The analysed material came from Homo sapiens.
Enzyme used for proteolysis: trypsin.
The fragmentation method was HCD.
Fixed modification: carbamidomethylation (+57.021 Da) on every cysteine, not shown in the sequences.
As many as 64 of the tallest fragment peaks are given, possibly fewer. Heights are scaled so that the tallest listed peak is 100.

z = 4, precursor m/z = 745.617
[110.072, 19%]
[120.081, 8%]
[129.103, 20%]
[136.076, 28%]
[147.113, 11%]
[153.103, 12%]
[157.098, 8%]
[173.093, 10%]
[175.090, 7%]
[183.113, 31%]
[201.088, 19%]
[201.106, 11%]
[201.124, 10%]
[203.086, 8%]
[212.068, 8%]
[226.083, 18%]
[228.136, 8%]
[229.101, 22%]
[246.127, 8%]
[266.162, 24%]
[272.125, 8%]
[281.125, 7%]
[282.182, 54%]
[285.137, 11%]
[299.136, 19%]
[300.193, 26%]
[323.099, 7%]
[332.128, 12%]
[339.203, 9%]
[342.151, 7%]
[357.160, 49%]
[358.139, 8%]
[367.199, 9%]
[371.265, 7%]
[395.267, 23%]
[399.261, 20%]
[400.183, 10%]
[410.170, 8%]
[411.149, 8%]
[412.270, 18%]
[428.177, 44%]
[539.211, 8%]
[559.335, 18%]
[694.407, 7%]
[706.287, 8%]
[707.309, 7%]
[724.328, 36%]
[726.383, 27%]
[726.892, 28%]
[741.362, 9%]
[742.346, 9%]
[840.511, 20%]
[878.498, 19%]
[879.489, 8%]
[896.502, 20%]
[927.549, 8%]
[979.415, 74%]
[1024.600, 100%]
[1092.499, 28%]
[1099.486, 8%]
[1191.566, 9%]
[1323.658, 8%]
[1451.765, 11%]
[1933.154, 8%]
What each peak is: 147.113 = y1, 412.270 = y3, 559.335 = y4, 840.511 = y7, 927.549 = y8, 1024.600 = y9, 1451.765 = y13, 726.383 = y13^2, 201.088 = b2, 272.125 = b3, 742.346 = b7, 129.103 = y1-H2O, 367.199 = b4-H2O, 724.328 = b7-H2O, 173.093 = a2, 741.362 = parent-NH3^4, 281.125 = int(PSN-H2O), 282.182 = int(PAL), 299.136 = int(PSN), 332.128 = int(MAE), 357.160 = int(QPM), 358.139 = int(NN[Deamidated]Q), 428.177 = int(EPSN), 694.407 = int(PALFHK), 110.072 = immonium H, 120.081 = immonium F
Peptide matches: {"EAALNN[Deamidated]QPMQVMAEPSNEPSPALFHKK": "30%", "EAALN[Deamidated]NQPMQVMAEPSNEPSPALFHKK": "30%", "EAALNNQ[Deamidated]PMQVMAEPSNEPSPALFHKK": "20%", "EAALNNQPMQ[Deamidated]VMAEPSNEPSPALFHKK": "5%"}
The fragments leave the site open.
Taxon: Homo sapiens